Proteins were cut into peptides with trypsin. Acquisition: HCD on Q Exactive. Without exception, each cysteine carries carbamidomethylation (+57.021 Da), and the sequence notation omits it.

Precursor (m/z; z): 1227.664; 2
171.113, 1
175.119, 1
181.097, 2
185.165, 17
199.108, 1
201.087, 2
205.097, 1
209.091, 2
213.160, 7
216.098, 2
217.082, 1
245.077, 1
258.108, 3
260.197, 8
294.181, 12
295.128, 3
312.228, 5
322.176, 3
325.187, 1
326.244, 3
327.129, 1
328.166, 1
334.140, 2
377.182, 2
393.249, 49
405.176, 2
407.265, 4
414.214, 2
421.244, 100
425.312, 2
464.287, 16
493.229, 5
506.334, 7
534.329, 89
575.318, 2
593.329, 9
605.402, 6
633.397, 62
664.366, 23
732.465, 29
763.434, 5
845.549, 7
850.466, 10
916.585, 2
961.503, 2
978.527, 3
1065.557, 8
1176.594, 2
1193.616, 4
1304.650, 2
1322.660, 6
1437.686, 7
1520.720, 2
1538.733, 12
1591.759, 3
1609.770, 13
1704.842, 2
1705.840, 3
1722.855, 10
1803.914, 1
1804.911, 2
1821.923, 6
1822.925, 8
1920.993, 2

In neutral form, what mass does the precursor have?
Take the m/z, subtract 1.00728, multiply what remains by 2, and you get 2453.313 Da.

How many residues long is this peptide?
The peptide has 23 residues.

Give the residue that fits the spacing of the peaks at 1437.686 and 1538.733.
The residue matching the gap of 101.047 is threonine (T), residue mass 101.048.

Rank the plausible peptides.
- [Gln->pyro-Glu]-QPLVLVVLATDEQSQSVAEGFLK, probability 99%

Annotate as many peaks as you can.
b4 (421.244) | b5 (534.329) | b6 (633.397) | a4 (393.249) | b7 (732.465) | y6 (664.366) | int(LV-CO) (185.165) | y4 (464.287) | y15 (1609.770) | y14 (1538.733) | a3 (294.181) | y8 (850.466) | y16 (1722.855) | y5 (593.329) | y10 (1065.557) | y2 (260.197) | y17 isotope (1822.925) | a5 (506.334) | y13 (1437.686) | int(LV) (213.160) | b8 (845.549) | a6 (605.402) | y12 (1322.660) | y17 (1821.923) | int(VLV) (312.228) | y7 (763.434) | y3 (407.265) | y11 (1193.616) | b3 (322.176) | int(EQ) (258.108) | y9 (978.527) | y15-H2O (1591.759) | y16-NH3 (1705.840) | int(LVL) (326.244) | b9 (916.585) | y18 (1920.993) | y11-NH3 (1176.594) | y16-H2O (1704.842) | int(AEGF) (405.176) | a2 (181.097) | y12-H2O (1304.650) | y17-NH3 (1804.911) | int(EGF) (334.140) | y9-NH3 (961.503) | int(AE) (201.087) | y5-H2O (575.318) | y14-H2O (1520.720) | int(QS) (216.098) | int(LVLV) (425.312) | b2 (209.091) | int(GF) (205.097) | y17-H2O (1803.914) | int(DE) (245.077) | int(VA) (171.113) | int(TD) (217.082)

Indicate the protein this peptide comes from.
2,3,4,5-tetrahydropyridine-2,6-dicarboxylate N-succinyltransferase (dapD, B6EGE4), residues 93 to 115.

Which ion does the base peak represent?
The ion at m/z 421.244 is b4, corresponding to the first 4 residues (QPLV), charge 1+.